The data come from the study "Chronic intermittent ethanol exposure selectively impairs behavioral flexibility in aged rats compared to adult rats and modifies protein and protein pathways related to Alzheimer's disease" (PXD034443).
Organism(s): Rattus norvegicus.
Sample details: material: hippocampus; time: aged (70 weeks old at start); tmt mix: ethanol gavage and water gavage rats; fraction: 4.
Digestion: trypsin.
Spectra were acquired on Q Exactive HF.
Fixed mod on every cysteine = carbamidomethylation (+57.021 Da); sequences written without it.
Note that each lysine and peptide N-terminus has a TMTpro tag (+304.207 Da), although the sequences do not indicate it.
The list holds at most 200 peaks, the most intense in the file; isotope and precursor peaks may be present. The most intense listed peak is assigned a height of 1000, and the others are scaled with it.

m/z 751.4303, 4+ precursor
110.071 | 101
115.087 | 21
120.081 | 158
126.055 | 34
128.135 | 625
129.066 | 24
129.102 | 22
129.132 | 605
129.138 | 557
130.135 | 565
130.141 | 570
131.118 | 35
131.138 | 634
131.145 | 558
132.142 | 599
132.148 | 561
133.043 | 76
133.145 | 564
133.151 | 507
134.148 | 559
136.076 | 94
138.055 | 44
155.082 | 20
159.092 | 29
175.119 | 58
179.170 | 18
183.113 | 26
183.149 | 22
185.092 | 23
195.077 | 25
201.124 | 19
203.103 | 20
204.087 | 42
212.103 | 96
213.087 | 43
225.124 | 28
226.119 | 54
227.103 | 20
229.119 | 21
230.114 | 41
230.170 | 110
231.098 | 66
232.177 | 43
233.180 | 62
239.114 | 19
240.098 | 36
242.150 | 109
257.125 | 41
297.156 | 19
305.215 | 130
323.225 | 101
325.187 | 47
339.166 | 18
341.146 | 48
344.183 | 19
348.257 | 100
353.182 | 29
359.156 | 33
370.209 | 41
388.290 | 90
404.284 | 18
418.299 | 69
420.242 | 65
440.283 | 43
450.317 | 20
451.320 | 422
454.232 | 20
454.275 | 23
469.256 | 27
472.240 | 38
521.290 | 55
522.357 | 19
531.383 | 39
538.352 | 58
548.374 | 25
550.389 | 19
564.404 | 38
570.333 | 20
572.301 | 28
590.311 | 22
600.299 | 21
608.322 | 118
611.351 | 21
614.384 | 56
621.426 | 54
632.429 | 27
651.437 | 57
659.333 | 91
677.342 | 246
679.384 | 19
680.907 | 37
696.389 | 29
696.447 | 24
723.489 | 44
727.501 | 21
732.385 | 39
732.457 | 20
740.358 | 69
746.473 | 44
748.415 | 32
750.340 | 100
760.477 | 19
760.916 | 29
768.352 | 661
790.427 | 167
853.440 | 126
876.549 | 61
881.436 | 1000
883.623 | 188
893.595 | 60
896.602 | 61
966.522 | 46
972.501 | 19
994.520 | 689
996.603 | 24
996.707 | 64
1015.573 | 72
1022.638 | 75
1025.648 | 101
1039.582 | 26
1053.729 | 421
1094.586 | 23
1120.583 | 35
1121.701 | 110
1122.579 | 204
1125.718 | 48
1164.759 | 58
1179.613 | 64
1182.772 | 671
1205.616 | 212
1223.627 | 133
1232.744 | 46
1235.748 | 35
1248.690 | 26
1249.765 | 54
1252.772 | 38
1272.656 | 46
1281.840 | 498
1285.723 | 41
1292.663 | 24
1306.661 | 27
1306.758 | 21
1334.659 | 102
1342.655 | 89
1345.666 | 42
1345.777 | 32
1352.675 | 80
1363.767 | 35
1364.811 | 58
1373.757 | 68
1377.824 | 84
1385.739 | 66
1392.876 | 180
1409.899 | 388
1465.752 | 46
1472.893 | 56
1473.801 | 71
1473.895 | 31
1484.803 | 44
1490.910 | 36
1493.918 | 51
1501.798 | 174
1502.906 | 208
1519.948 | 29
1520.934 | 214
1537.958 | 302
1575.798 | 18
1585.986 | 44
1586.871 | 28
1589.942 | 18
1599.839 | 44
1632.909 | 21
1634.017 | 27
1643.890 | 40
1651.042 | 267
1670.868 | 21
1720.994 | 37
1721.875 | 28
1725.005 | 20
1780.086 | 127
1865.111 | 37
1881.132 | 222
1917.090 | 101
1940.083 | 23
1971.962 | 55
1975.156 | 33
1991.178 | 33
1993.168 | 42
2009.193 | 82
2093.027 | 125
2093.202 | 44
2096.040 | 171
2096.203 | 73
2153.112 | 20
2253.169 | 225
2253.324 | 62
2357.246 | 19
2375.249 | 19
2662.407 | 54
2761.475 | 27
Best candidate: DTSCLLQTELQQVEGLKK
Reliability: firm, 99%
PTMs: only the fixed ones; Molecular formula: C112[13C]21H227N27[15N]6O41S; Error: -0.6 ppm; Share of listed intensity explained: 70%; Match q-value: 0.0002; Species: Rattus norvegicus; Order not shown by the fragments: none
Fragment ions: 128.135 [reporter]; 129.132 [reporter]; 129.138 [reporter]; 130.135 [reporter]; 130.141 [reporter]; 131.138 [reporter]; 131.145 [reporter]; 132.142 [reporter]; 132.148 [reporter]; 133.043 [immonium C(cam)]; 133.145 [reporter]; 133.151 [reporter]; 134.148 [reporter]; 201.124 [internal VE-CO]; 203.103 [internal TE-CO]; 212.103 [internal QT-H2O]; 213.087 [internal TE-H2O]; 229.119 [internal VE]; 230.114 [internal QT]; 231.098 [internal TE]; 242.150 [internal LQ]; 257.125 [internal QQ]; 305.215 [whole tag]; 341.146 [internal QTE-H2O]; 344.183 [internal TEL]; 359.156 [internal QTE]; 370.209 [internal LQQ]; 420.242 [b1]; 451.320 [y1]; 472.240 [internal LQTE]; 521.290 [b2]; 590.311 [b3-H2O]; 608.322 [b3]; 696.447 [y7-H2O^2+]; 732.457 [internal EGLK]; 740.358 [a4]; 760.477 [y8-H2O^2+]; 768.352 [b4]; 853.440 [a5]; 881.436 [b5]; 883.623 [y2]; 966.522 [a6]; 994.520 [b6]; 996.707 [y3]; 1053.729 [y4]; 1094.586 [a7]; 1122.579 [b7]; 1164.759 [y5-H2O]; 1182.772 [y5]; 1205.616 [b8-H2O]; 1223.627 [b8]; 1281.840 [y6]; 1334.659 [b9-H2O]; 1352.675 [b9]; 1392.876 [y7-NH3]; 1409.899 [y7]; 1465.752 [b10]; 1519.948 [y8-H2O]; 1520.934 [y8-NH3]; 1537.958 [y8]; 1575.798 [b11-H2O]; 1634.017 [y9-NH3]; 1651.042 [y9]; 1721.875 [b12]; 1780.086 [y10]; 1881.132 [y11]; 1991.178 [y12-H2O]; 2009.193 [y12]